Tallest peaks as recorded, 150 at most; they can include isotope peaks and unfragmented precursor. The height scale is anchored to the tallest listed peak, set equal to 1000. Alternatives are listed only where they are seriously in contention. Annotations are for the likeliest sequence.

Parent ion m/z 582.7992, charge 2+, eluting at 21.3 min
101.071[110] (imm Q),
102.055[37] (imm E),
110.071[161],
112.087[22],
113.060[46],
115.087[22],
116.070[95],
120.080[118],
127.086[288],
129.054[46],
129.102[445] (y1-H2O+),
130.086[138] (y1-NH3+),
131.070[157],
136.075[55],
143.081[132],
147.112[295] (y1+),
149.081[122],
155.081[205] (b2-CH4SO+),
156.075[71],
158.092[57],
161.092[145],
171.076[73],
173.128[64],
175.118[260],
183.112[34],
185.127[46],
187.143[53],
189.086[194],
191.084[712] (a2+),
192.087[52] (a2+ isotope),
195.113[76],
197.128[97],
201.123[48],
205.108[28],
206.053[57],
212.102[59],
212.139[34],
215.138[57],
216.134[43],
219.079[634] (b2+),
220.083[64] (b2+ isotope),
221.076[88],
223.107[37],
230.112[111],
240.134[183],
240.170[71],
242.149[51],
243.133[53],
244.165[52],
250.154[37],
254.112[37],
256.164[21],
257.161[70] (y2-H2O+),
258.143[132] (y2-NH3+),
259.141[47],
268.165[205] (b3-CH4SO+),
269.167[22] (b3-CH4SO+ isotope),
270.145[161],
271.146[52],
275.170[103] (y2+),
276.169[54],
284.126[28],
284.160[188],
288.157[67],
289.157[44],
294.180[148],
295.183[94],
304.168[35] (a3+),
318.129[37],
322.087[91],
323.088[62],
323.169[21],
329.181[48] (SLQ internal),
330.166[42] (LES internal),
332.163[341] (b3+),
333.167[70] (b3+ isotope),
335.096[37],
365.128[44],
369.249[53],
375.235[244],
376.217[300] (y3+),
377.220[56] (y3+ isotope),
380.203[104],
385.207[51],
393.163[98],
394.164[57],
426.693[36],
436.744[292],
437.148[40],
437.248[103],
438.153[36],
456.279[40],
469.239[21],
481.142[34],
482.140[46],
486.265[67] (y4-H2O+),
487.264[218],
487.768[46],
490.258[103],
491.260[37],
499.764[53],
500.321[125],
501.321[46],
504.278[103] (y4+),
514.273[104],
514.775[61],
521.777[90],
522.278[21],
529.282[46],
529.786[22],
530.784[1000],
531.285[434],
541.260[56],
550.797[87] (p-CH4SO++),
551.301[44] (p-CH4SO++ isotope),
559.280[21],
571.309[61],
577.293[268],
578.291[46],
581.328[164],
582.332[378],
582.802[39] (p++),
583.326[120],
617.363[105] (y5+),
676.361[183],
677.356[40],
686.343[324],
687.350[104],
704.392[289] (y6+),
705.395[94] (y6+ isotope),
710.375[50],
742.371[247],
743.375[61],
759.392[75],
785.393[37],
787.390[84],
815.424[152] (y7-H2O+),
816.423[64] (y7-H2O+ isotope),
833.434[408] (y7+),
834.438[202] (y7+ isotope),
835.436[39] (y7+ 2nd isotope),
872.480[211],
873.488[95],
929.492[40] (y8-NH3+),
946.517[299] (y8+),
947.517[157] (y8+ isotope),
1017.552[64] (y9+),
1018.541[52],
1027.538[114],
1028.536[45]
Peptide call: M[+15.9949]ALESLQTQK
Certainty: 99%
Modifications: oxidation on M1
Theoretical neutral mass: 1163.5856 Da
Error: -1.5 ppm
Share of listed intensity explained: 36%
Backbone bonds with an ion: 9 of 9
Source protein: Hepatocyte growth factor receptor (MET, P08581)
Protein's organism: Homo sapiens
Stretches of unproven order: none

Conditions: The sample was sourced from Homo sapiens. The sample: run type: fraction series; strain: MHCC97H; material: cells; health: hepatocellular carcinoma; method: Q Exactive, data-dependent LC-MS/MS. How were the ions fragmented? By HCD.